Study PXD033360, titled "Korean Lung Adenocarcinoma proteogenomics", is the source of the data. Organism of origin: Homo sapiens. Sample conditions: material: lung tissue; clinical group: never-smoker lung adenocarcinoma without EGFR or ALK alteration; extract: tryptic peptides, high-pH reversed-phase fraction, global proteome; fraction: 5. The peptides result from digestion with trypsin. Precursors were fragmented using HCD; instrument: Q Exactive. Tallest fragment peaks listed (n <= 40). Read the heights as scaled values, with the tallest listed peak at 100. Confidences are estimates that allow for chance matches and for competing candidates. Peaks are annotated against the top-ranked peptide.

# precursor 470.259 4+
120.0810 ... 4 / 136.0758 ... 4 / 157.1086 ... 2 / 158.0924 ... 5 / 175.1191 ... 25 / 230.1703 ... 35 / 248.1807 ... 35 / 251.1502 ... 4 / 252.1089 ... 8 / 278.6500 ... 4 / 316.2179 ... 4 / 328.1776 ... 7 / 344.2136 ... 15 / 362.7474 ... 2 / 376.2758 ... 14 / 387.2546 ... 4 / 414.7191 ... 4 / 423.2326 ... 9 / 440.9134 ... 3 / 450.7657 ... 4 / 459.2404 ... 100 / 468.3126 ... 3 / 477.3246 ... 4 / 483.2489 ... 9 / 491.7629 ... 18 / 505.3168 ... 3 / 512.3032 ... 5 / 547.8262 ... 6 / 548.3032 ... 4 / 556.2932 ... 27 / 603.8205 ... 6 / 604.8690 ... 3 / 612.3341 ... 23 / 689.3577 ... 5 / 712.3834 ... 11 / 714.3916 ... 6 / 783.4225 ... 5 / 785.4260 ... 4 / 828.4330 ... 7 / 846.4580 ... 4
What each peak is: 157.1086 is y1-H2O, 158.0924 is y1-NH3, 175.1191 is y1, 230.1703 is whole tag, 251.1502 is int. IH, 252.1089 is int. HN, 316.2179 is a1, 328.1776 is y8+++, 344.2136 is b1, 414.7191 is y7-NH3++, 423.2326 is y7++, 459.2404 is b2, 483.2489 is y8-NH3++, 491.7629 is y8++, 548.3032 is y9++, 556.2932 is b3, 603.8205 is y11-NH3++, 612.3341 is y11++, 712.3834 is b5, 714.3916 is y6-NH3, 783.4225 is b6, 828.4330 is y7-NH3
Call: [+229.1629]-NDPVGAIHNAESLRR 99%
Cleavages seen: 9 of 14 | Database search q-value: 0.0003 | Taxon: Homo sapiens | Precursor neutral mass: 1877.007 Da | Residues the ladder does not order: N9-R14